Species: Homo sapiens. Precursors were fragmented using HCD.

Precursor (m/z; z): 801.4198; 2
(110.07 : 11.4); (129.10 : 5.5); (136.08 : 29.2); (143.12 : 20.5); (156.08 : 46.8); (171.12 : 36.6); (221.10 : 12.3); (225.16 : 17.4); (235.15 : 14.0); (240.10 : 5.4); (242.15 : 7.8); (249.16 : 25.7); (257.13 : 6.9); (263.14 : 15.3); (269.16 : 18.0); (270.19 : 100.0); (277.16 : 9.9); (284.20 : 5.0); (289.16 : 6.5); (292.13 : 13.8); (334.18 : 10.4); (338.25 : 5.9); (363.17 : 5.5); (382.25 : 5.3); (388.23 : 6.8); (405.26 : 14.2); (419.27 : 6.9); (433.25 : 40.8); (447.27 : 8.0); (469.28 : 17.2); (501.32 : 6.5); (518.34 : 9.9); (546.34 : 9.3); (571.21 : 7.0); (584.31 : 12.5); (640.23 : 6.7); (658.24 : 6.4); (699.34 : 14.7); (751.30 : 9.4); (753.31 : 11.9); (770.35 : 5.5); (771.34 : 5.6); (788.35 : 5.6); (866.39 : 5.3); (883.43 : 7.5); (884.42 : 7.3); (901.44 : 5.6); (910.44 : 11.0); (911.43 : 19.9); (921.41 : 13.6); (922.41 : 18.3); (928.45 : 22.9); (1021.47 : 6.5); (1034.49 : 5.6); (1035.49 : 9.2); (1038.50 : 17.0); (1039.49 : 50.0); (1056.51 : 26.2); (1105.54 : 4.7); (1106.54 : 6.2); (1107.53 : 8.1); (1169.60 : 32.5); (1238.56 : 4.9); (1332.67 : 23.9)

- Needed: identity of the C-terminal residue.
  Histidine, symbol H.

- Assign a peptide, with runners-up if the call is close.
  1. GLVYIQQTDDSLIH: 99%

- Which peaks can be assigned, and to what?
  156.08 [y1]; 269.16 [y2]; 382.25 [y3]; 469.28 [y4]; 584.31 [y5]; 699.34 [y6]; 928.45 [y8]; 1056.51 [y9]; 1169.60 [y10]; 1332.67 [y11]; 171.12 [b2]; 270.19 [b3]; 433.25 [b4]; 546.34 [b5]; 910.44 [y8-H2O]; 911.43 [y8-NH3]; 1038.50 [y9-H2O]; 1039.49 [y9-NH3]; 143.12 [a2]; 518.34 [a5]; 235.15 [int VY-CO]; 242.15 [int IQ]; 249.16 [int YI-CO]; 257.13 [int QQ]; 263.14 [int VY]; 277.16 [int YI]; 110.07 [Imm-H]; 136.08 [Imm-Y]

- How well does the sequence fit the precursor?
  Using the theoretical m/z of 801.4121, one obtains an error of +9.6 ppm.